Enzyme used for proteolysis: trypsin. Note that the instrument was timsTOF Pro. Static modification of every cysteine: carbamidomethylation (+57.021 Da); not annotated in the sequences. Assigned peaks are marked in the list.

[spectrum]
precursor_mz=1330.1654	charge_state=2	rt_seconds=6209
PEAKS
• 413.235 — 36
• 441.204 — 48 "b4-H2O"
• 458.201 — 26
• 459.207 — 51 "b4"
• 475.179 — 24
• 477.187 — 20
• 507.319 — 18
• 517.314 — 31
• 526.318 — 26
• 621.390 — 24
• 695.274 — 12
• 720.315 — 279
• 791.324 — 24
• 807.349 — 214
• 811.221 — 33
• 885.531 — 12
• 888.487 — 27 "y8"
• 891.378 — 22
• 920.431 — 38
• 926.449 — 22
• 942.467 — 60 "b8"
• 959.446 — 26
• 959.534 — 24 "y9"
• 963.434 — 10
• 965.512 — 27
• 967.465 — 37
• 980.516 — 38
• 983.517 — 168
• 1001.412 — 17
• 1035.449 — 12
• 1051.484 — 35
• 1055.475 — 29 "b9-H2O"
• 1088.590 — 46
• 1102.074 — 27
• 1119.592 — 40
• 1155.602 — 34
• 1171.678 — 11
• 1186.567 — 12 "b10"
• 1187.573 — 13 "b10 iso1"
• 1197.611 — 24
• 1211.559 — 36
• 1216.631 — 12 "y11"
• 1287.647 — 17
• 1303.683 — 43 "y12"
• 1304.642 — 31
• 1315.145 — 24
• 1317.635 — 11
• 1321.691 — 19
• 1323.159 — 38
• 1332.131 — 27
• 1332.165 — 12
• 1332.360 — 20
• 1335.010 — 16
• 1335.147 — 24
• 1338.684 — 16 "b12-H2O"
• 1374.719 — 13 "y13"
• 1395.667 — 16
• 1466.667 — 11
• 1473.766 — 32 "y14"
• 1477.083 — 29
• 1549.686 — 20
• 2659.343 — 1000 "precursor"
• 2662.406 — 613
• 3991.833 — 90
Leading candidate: TLEDPWSIMLVASEQAQLMANLAK
Match confidence: probable
Precursor mass error: -8.8 ppm
Share of listed intensity explained: 36%
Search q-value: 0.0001
Observed mass: 2658.316 Da
Order taken from the database: T1-D4, P5-I8, M9-L10, E14-Q15, Q17-K24